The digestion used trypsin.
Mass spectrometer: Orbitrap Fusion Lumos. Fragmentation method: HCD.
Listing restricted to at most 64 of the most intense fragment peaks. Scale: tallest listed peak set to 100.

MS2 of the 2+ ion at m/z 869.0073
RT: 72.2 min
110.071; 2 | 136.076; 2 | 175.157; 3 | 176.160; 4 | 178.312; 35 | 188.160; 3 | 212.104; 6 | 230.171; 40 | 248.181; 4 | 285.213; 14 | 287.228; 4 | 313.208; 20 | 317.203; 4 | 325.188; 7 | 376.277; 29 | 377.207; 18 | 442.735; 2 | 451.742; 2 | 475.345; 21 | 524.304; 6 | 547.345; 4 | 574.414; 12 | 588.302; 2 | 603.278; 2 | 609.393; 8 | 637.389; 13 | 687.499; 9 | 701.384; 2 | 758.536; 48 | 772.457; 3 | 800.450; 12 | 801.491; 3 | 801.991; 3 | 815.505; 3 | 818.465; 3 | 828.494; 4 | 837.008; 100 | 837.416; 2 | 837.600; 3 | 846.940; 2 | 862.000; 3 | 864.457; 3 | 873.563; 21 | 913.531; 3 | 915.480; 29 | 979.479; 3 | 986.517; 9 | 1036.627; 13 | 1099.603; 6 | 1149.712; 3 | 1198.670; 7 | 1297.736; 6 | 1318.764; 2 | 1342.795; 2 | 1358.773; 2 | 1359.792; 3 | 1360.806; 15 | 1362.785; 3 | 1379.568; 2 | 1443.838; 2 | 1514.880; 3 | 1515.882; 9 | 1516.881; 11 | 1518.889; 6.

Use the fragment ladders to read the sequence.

The 2+ precursor ion, m/z 869.0073, has neutral mass 1736.000 Da.

The y ladder begins at 19.018 (water plus a proton) and is read from the C-terminus:
y1 376.277: +357.259 = K(+229.16)
y2 475.345: +99.068 = V
y3 574.414: +99.069 = V
y4 687.499: +113.085 = L/I
y5 758.536: +71.037 = A
y6 873.563: +115.027 = tentatively D
y7 1036.627: +163.064 = Y
y8 1149.712: +113.085 = L/I
y10 1360.806: +211.094 = a gap consistent with N + P
The last y ion falls 376.20 short of MH+, which corresponds to M(+15.99) with the terminal +229.16

b series, reading in from the N-terminus, initial value a proton (1.007):
b1 377.207: +376.200 = M(+15.99) with the terminal +229.16
b3 588.302: +211.095 = a gap consistent with N + P
b4 701.384: +113.082 = L/I
b5 864.457: +163.073 = Y
b6 979.479: +115.022 = tentatively D

Combined: [+229.1629]-M[+15.9949]{211.095}LY{115.022}ALVVK[+229.1629]. These steps give only the mass of each gap. Leu and Ile weigh the same, so both are written L.

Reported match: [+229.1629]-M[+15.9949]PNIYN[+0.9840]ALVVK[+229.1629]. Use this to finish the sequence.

211.095 = PN (calculated 211.096)
115.022 = N[+0.9840] (calculated 115.027)
The peptide's calculated mass is 1735.995 Da.

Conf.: very high
Peak labels: 136.076 [imm. Y] | 230.171 [whole tag] | 325.188 [int(PNI)] | 376.277 [y1] | 377.207 [b1] | 475.345 [y2] | 524.304 [b3-CH4SO] | 574.414 [y3] | 588.302 [b3] | 603.278 [int(PNIYN[+0.9840])] | 637.389 [b4-CH4SO] | 687.499 [y4] | 701.384 [b4] | 758.536 [y5] | 800.450 [b5-CH4SO] | 837.008 [p-CH4SO^2] | 864.457 [b5] | 873.563 [y6] | 915.480 [b6-CH4SO] | 979.479 [b6] | 986.517 [b7-CH4SO] | 1036.627 [y7] | 1099.603 [b8-CH4SO] | 1149.712 [y8] | 1198.670 [b9-CH4SO] | 1297.736 [b10-CH4SO] | 1360.806 [y10]